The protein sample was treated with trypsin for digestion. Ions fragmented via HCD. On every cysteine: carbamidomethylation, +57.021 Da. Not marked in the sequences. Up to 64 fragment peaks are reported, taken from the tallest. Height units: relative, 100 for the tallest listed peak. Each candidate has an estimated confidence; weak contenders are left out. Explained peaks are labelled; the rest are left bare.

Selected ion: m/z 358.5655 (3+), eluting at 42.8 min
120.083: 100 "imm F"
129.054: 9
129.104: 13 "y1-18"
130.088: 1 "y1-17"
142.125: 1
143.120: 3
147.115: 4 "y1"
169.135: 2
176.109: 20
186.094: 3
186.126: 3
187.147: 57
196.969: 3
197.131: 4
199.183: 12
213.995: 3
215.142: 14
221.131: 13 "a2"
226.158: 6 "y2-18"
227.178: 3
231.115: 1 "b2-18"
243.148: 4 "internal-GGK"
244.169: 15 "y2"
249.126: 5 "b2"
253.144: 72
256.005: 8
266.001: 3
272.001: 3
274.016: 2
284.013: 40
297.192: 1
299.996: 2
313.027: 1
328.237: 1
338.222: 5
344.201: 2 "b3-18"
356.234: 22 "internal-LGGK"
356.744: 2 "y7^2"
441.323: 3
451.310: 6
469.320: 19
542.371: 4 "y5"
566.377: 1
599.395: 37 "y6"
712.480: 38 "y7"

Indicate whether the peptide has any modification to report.
None.

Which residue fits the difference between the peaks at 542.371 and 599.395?
The gap is 57.024, which matches glycine (G), residue mass 57.021.

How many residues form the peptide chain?
Residues: 10.

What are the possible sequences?
FTILGGKLPK (0.99)

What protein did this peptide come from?
ATP-dependent zinc metalloprotease YME1L1 (YME1L1, Q96TA2), residues 364 to 373.

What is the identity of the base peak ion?
The peak at m/z 120.083 comes from imm F, that is, the immonium ion of phenylalanine.

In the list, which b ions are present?
b2.

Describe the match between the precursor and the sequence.
Against the calculated m/z of 358.5621, the error is +9.5 ppm.